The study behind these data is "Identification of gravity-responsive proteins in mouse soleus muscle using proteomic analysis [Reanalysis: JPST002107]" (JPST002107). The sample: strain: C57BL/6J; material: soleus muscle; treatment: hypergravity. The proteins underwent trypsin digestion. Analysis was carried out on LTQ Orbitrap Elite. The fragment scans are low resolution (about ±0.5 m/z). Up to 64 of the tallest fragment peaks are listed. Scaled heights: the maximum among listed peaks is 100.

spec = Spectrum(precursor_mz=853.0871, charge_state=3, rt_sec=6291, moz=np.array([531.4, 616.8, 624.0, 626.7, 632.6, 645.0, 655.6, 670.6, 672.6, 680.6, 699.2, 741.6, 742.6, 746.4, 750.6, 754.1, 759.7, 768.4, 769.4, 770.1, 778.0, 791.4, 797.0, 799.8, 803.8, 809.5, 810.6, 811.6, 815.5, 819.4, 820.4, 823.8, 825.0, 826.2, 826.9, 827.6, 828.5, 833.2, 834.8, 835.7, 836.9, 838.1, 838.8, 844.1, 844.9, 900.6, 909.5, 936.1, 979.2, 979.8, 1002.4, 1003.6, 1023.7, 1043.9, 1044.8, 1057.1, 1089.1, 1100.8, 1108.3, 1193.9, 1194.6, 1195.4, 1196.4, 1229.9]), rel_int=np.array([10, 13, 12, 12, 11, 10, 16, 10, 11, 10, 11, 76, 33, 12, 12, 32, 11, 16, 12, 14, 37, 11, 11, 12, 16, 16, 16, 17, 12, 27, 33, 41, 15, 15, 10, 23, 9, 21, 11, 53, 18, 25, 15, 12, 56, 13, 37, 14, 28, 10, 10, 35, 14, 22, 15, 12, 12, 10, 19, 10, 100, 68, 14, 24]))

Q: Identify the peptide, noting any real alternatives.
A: VAGDEESYTVFKDLFDPIIQDR
Certainty: 0.99
Other candidates: none found

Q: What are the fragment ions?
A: 531.4 [y4], 741.6 [y6], 1003.6 [y8], 680.6 [y11 2+], 754.1 [y12 2+], 979.2 [y16 2+], 1108.3 [y18 2+], 820.4 [y21 3+], 778.0 [b14 2+], 742.6 [y6 13C]

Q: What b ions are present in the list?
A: b14.

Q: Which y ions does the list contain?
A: y4, y6, y8, y11, y12, y16, y18 and y21.

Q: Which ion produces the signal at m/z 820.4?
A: The ion y21 3+ gives the peak at m/z 820.4; it corresponds to the last 21 residues (AGDEESYTVFKDLFDPIIQDR), charge 3+.